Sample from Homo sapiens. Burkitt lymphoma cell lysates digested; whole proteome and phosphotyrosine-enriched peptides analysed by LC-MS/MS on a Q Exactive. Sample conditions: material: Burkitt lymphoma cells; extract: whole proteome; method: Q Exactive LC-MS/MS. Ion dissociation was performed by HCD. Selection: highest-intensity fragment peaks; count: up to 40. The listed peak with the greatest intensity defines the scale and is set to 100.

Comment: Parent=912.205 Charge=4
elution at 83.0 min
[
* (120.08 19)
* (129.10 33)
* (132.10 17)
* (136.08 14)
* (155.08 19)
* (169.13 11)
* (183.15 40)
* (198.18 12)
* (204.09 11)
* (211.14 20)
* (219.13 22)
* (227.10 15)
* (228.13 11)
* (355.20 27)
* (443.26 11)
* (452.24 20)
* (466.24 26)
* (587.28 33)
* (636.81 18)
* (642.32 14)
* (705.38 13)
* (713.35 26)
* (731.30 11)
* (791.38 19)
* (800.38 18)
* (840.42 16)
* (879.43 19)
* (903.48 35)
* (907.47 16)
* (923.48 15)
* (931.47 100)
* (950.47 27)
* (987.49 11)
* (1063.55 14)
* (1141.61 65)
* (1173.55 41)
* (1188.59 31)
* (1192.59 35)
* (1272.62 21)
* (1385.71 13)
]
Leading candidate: VGGTKPAGGDFGEVLNSAANASATTTEPLPEKTQESL isolated at M+1, probability 90%
PTMs: none
Formula: C155H250N42O59
Theoretical neutral mass: 3643.7853 Da
Explained intensity: 67%
Cleavages seen: 11 of 36
Observed mass: 3644.791 Da (M+1 peak)
Ions assigned:
120.08 → imm F
129.10 → a2
132.10 → y1
183.15 → PL-CO internal
211.14 → PL internal
219.13 → y2
227.10 → EP internal
228.13 → LN internal
355.20 → PEK internal
443.26 → b5
466.24 → y8²⁺
587.28 → b13²⁺
636.81 → b14²⁺
705.38 → y6
713.35 → PEKTQE internal
840.42 → b10
931.47 → y8
950.47 → y18-NH3²⁺
987.49 → b11
1141.61 → y10
1173.55 → b13
1272.62 → b14
1385.71 → b15